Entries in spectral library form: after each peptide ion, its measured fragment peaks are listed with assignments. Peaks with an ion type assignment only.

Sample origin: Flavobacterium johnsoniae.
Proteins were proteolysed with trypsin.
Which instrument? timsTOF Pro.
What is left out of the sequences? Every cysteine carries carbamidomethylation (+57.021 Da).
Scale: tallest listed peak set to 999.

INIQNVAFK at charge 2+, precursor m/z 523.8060
318.1860 95 int VAF
452.2520 209 b4-NH3
578.3350 209 y5
706.3920 354 y6
819.4790 999 y7
916.4900 151 y8-NH3
933.5240 325 y8
Confidence: 99%

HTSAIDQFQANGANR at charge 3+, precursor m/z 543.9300
397.1830 157 b4
417.2210 67 y4
441.7090 102 b8-H2O++
450.7150 39 b8++
482.2710 150 a5
492.2580 73 b5-H2O
510.2710 565 b5
514.2440 87 y5-NH3
531.2650 570 y5
585.2750 367 y6-NH3
602.3020 877 y6
607.2780 63 b11++
625.2940 448 b6
713.3350 415 y7-NH3
730.3580 570 y7
735.3510 202 b7-H2O
753.3510 999 b7
860.4140 62 y8-NH3
872.4270 42 a8
877.4210 277 y8
900.4160 64 b8
1005.4940 41 y9
Confidence: 99%

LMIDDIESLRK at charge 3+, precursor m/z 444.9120
344.1460 113 int IDD
360.1570 52 int MID
373.2360 36 y6++
430.7440 28 y7++
485.3210 28 y4-H2O
488.2590 138 y8++
503.3310 383 y4
610.3170 40 y10++
614.3640 165 y5-H2O
632.3750 999 y5
745.4520 177 y6
860.4900 374 y7
975.5090 846 y8
1088.5959 363 y9
Confidence: 99%

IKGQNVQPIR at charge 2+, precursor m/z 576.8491
385.2590 44 y3
496.2920 16 y4-NH3
513.3160 38 y4
541.3080 13 b5
612.3840 34 y5
726.4260 84 y6
854.4920 27 y7
911.5040 284 y8
1039.5940 247 y9
1152.6880 999 parent
Confidence: 99%